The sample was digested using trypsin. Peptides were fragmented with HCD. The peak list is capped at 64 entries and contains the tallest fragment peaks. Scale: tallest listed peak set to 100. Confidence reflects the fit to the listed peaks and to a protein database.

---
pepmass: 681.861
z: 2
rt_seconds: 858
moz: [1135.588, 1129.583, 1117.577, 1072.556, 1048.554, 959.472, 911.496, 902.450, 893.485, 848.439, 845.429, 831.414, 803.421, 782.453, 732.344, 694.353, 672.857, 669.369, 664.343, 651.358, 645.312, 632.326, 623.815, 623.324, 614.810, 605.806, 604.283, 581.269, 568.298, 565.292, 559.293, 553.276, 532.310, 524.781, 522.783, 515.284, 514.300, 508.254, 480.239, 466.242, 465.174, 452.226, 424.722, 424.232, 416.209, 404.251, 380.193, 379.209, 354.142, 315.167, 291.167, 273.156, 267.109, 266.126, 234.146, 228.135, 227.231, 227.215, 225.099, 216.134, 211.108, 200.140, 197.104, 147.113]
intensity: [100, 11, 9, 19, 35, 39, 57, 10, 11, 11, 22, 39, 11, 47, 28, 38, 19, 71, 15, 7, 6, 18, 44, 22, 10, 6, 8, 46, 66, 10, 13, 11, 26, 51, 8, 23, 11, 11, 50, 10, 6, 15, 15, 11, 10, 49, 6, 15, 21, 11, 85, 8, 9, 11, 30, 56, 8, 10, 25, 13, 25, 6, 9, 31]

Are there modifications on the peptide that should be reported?
No modification to report.

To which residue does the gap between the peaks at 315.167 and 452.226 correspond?
It works out to 137.059, which fits histidine (H) (residue mass 137.059).

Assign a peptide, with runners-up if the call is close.
VQSHEIHQIGSK
Match confidence: 0.99

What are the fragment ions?
147.113 y1 +K
234.146 y2 +S
291.167 y3 +G
404.251 y4 +I
532.310 y5 +Q
669.369 y6 +H
782.453 y7 +I
911.496 y8 +E
1048.554 y9 +H
524.781 y9(2+)
1135.588 y10 +S
568.298 y10(2+)
632.326 y11(2+) +Q
228.135 b2 +VQ
315.167 b3 +S
452.226 b4 +H
581.269 b5 +E
694.353 b6 +I
831.414 b7 +H
416.209 b7(2+)
959.472 b8 +Q
480.239 b8(2+)
1072.556 b9 +I
1129.583 b10 +G
565.292 b10(2+)
216.134 y2-18
273.156 y3-18
514.300 y5-18
515.284 y5-17
651.358 y6-18
893.485 y8-18
1117.577 y10-18
559.293 y10-18(2+)
623.324 y11-18(2+)
623.815 y11-17(2+)
211.108 b2-17
200.140 a2
424.232 a4
553.276 a5
803.421 a7
672.857 p-18(2+)
197.104 internal SH-28
225.099 internal SH
266.126 internal HQ
267.109 internal HE
354.142 internal SHE
379.209 internal IHQ
380.193 internal HEI
508.254 internal EIHQ

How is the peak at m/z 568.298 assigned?
The peak at m/z 568.298 belongs to y10(2+), i.e. the last 10 residues (SHEIHQIGSK), charge 2+.